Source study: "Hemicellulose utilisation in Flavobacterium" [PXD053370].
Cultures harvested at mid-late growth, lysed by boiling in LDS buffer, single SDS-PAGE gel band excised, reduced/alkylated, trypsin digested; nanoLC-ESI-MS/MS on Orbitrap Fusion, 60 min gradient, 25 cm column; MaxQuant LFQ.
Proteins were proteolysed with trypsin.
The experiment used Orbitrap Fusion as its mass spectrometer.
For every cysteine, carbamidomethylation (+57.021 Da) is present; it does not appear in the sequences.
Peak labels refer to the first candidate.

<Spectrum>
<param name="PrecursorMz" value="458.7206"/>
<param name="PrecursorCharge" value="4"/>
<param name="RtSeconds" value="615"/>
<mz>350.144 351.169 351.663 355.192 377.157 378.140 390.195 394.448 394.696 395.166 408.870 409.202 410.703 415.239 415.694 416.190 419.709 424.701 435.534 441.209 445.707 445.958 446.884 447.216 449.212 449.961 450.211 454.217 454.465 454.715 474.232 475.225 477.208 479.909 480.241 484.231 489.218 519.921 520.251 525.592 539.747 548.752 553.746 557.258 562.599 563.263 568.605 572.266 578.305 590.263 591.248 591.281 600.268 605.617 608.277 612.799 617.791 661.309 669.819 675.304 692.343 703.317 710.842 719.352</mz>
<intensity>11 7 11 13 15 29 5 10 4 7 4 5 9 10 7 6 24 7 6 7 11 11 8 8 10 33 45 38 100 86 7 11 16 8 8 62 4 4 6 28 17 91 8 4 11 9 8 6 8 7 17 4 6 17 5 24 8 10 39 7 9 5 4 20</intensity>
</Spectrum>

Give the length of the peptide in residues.
Residues: 14.

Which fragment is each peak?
{"y5++": 355.192, "y6++": 419.709, "y7++": 484.231, "y8++": 548.752, "y9++": 612.799, "y9+++": 408.870, "y10++": 669.819, "y10+++": 446.884, "y11++": 719.352, "y11+++": 479.909, "y12+++": 525.592, "y12++++": 394.448, "y13+++": 568.605, "b3": 395.166, "b5": 608.277, "y3-NH3": 415.239, "y4-NH3": 578.305, "y5-NH3": 692.343, "y6-H2O++": 410.703, "y7-H2O++": 475.225, "y8-H2O++": 539.747, "y10-NH3++": 661.309, "y11-NH3++": 710.842, "b3-H2O": 377.157, "b3-NH3": 378.140, "b4-NH3": 477.208, "b5-H2O": 590.263, "b5-NH3": 591.248, "b7-NH3++": 424.701, "b8-NH3++": 489.218, "prec-H2O++++": 454.217, "prec-NH3++++": 454.465, "y12++++ isotope": 394.696, "y9+++ isotope": 409.202, "y10+++ isotope": 447.216, "prec-NH3++++ isotope": 454.715, "y11+++ isotope": 480.241}

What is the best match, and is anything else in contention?
QEHVNKEEENYTRR (high)